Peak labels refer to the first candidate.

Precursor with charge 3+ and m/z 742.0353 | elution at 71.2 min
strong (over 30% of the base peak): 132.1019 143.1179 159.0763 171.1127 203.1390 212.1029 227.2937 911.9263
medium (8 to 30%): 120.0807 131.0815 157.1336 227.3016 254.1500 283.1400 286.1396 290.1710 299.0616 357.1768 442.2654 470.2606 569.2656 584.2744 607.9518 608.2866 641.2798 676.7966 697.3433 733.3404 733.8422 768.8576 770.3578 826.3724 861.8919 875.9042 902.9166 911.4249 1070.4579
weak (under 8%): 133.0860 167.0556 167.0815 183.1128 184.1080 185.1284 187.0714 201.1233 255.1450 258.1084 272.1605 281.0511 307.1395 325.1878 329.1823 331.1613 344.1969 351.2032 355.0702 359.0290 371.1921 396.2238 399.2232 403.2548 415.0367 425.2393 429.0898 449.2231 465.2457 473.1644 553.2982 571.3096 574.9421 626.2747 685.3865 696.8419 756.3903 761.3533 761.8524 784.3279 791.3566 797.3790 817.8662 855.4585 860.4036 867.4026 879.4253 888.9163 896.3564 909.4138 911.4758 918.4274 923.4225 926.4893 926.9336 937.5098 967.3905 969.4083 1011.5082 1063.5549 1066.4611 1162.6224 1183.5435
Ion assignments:
| m/z | ion |
|---|---|
| 132.1019 | y(1) |
| 203.1390 | y(2) |
| 290.1710 | y(3) |
| 403.2548 | y(4) |
| 685.3865 | y(7) |
| 171.1127 | b(2) |
| 286.1396 | b(3) |
| 357.1768 | b(4) |
| 470.2606 | b(5) |
| 571.3096 | b(6) |
| 756.3903 | b(8) |
| 855.4585 | b(9) |
| 926.4893 | b(10) |
| 1063.5549 | b(11) |
| 1162.6224 | b(12) |
| 696.8419 | b(14)++ |
| 770.3578 | b(15)++ |
| 875.9042 | b(17)++ |
| 911.4249 | b(18)++ |
| 185.1284 | y(2)-H2O |
| 272.1605 | y(3)-H2O |
| 553.2982 | b(6)-H2O |
| 761.3533 | b(15)-H2O++ |
| 761.8524 | b(15)-NH3++ |
| 902.9166 | b(18)-NH3++ |
| 143.1179 | a(2) |
| 329.1823 | a(4) |
| 442.2654 | a(5) |
| 258.1084 | internal ADA |
| 283.1400 | internal PNA |
| 371.1921 | internal ADAL |
| 396.2238 | internal PNAL |
| 697.3433 | b(14)++ isotope |
| 911.9263 | b(18)++ isotope |
Possible identities:
  VADALTNAVAHVDDM[Oxidation]PNALSAL (prob. 99%)
Modifications: oxidation on M15
Elemental formula: C94H154N26O34S
Mass error: -0.0 ppm
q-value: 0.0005

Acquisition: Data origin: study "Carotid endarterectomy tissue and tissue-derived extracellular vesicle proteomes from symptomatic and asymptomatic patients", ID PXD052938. Species of origin: Homo sapiens. Proteins were subjected to digestion with trypsin. Data were collected with HCD fragmentation on Orbitrap Exploris 480.